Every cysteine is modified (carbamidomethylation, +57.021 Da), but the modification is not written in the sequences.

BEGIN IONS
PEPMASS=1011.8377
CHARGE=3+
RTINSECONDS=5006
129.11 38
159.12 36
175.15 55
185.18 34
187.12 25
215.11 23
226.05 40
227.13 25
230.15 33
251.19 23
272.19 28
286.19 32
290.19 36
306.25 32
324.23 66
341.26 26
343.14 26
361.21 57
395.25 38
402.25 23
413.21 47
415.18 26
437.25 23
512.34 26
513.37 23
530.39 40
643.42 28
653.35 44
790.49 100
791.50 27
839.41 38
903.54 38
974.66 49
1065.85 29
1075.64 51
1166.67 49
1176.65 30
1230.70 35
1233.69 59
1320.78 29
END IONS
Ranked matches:
- SVHLTDWPEADVLPKDPDLVAAM[Oxidation]DQVR: 90%
Calculated monoisotopic mass: 3032.4913 Da
Bond coverage: 8 of 26
Peaks accounted for:
immonium W	159.12
y1	175.15
b2	187.12
b3	324.23
y3	402.25
b4	437.25
b6	653.35
b7	839.41
b22-H2O++	1176.65
y11	1230.70

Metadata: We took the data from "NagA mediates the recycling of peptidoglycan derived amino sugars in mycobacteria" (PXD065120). Sample organism: Mycolicibacterium smegmatis. Whole-cell proteomics of Mycobacterium smegmatis wild type and a nagA deletion mutant grown in 7H9 medium to mid-exponential phase. The study asks how loss of the GlcNAc-6-P deacetylase NagA changes cell wall related protein abundance. Conditions of this sample: material: whole cells; medium: Middlebrook 7H9; time: mid-exponential phase (OD600 0.8); genotype: wild type. enzyme=trypsin. Tandem mass spectra were obtained on Orbitrap Fusion. Fragments were measured at unit resolution, so match them within 0.5 m/z.